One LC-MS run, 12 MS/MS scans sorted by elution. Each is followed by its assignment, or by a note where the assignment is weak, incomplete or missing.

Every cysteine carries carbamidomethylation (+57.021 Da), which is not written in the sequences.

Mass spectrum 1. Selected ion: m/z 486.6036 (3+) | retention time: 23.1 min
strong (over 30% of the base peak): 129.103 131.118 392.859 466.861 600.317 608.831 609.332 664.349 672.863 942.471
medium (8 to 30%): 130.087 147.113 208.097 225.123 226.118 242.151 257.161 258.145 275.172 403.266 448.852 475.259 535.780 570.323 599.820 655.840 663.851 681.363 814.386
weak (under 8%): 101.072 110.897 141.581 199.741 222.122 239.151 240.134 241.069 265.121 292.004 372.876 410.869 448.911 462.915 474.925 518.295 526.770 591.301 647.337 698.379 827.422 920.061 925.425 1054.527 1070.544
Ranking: no reliable match

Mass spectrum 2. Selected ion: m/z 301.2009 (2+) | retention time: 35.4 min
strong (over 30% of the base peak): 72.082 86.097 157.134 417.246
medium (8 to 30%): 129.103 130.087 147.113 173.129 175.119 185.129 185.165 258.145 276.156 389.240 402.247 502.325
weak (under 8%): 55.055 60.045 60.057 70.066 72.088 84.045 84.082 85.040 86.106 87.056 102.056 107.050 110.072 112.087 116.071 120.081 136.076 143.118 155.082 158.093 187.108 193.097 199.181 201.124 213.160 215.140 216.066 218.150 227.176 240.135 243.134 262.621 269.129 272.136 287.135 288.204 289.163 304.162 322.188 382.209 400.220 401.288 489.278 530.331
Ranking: no confident match

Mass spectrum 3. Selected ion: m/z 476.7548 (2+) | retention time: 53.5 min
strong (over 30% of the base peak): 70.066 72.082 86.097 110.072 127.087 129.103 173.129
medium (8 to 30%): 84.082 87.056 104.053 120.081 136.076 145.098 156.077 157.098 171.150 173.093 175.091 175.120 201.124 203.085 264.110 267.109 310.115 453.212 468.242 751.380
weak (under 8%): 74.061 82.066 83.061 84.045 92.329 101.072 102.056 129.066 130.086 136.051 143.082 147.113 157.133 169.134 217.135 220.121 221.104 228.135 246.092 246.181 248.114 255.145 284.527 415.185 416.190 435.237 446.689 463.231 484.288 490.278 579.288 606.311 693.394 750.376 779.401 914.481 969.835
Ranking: none found

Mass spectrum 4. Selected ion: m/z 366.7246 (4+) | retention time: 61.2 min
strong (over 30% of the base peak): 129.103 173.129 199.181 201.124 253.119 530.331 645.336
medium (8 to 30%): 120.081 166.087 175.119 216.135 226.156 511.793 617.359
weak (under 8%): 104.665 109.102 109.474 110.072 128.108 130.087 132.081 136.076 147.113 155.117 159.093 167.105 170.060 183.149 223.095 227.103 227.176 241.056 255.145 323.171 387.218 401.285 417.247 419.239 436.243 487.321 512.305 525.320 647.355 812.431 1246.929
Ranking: no confident match

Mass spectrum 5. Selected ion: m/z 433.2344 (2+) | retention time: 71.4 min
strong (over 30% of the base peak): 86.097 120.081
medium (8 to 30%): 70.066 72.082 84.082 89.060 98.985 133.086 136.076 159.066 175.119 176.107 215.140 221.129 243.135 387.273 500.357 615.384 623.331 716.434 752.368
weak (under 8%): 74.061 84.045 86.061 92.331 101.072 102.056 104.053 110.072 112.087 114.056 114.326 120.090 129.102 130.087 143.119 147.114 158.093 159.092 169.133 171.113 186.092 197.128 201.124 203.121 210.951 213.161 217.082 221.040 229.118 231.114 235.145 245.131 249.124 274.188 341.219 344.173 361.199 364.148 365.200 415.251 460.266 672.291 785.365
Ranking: unidentified
Some peaks fit a peptide that may have been co-isolated: FTDILVR [z=2] - y1 175.119, b2 249.124, y2 274.188, b3 364.148, y3 387.273, y4 500.357, y5 615.384, y6 716.434

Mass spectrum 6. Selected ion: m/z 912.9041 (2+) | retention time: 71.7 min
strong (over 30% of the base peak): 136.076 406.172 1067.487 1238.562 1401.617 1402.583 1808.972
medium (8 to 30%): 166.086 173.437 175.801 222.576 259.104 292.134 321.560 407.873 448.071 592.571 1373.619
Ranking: not identified

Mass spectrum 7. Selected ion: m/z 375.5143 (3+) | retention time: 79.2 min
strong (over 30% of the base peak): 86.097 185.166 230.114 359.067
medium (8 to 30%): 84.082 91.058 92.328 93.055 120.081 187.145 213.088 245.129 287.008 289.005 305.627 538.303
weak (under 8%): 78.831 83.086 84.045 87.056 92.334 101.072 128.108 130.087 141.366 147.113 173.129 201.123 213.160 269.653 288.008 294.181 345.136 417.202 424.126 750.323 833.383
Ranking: unidentified

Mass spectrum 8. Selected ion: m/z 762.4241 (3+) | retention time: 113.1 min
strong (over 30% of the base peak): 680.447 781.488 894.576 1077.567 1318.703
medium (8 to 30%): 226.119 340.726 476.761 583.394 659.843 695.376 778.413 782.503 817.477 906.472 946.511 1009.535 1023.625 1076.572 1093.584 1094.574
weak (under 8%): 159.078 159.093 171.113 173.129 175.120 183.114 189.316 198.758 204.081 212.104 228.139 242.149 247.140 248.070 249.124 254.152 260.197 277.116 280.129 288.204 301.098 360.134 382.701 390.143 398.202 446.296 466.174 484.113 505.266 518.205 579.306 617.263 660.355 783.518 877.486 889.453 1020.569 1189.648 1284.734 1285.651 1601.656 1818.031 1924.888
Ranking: unassigned
Some peaks fit a peptide that may have been co-isolated: GTCAQVCSTPQFEELESVLK [z=3] - b2 159.078, y2 260.197, b4 390.143, y4 446.296, b5 518.205, y8 946.511, y9 1093.584

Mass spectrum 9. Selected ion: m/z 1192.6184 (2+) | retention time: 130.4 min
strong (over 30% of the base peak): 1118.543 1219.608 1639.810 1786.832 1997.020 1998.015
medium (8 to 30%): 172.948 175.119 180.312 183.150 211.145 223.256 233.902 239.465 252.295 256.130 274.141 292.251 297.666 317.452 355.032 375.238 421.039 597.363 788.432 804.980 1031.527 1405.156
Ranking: no peptide assigned

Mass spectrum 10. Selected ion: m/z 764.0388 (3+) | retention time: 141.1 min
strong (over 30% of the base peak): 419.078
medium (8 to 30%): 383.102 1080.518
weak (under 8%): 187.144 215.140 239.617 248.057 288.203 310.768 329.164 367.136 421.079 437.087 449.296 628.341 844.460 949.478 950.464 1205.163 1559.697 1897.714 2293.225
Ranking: unassigned

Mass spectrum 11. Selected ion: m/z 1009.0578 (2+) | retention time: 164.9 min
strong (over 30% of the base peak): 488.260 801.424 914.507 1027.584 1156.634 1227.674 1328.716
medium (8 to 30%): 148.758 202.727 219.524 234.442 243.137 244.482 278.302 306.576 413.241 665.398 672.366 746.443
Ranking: unidentified

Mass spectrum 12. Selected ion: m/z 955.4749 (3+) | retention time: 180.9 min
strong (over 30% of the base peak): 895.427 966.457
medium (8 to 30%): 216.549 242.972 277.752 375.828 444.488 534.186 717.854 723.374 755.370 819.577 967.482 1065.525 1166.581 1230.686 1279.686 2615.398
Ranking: unidentified

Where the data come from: The sample was prepared from Mus musculus. Sample details: strain: F9; tumor type: teratocarcinoma; extract: membrane-enriched fraction. Proteolysis was carried out with trypsin. The measurements used Q Exactive as the mass spectrometer and HCD for fragmentation.